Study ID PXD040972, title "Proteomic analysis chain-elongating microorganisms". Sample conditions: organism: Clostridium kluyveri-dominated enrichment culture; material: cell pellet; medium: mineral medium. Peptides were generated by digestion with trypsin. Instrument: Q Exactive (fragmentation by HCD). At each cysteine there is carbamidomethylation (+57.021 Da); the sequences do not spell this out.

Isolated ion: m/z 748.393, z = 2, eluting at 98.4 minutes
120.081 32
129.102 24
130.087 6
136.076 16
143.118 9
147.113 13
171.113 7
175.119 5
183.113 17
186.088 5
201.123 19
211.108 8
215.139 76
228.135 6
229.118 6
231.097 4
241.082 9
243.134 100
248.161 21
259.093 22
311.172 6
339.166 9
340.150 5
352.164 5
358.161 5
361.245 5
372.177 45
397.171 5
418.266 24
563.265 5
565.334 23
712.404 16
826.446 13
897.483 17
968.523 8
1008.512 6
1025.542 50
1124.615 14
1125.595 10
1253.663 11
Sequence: IEEVGAANFFGITK (prob. 99%)
Modified residues: none | Theoretical neutral mass: 1494.7718 Da | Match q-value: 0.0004 | Measured neutral mass: 1494.771 Da | Stretches of unproven order: I1-E2
Annotation:
120.081 32 imm. F
129.102 24 y1-H2O
130.087 6 y1-NH3
136.076 16 unknown
143.118 9 internal-GI-CO
147.113 13 y1
171.113 7 internal-GI
175.119 5 unknown
183.113 17 unknown
186.088 5 internal-AN
201.123 19 internal-EV-CO
211.108 8 internal-EV-H2O
215.139 76 a2
228.135 6 internal-VGA
229.118 6 internal-EV
231.097 4 internal-EE-CO
241.082 9 internal-EE-H2O
243.134 100 b2
248.161 21 y2
259.093 22 internal-EE
311.172 6 unknown
339.166 9 unknown
340.150 5 internal-EEV-H2O
352.164 5 internal-FFG
358.161 5 internal-EEV
361.245 5 y3
372.177 45 b3
397.171 5 unknown
418.266 24 y4
563.265 5 unknown
565.334 23 y5
712.404 16 y6
826.446 13 y7
897.483 17 y8
968.523 8 y9
1008.512 6 y10-NH3
1025.542 50 y10
1124.615 14 y11
1125.595 10 unknown
1253.663 11 y12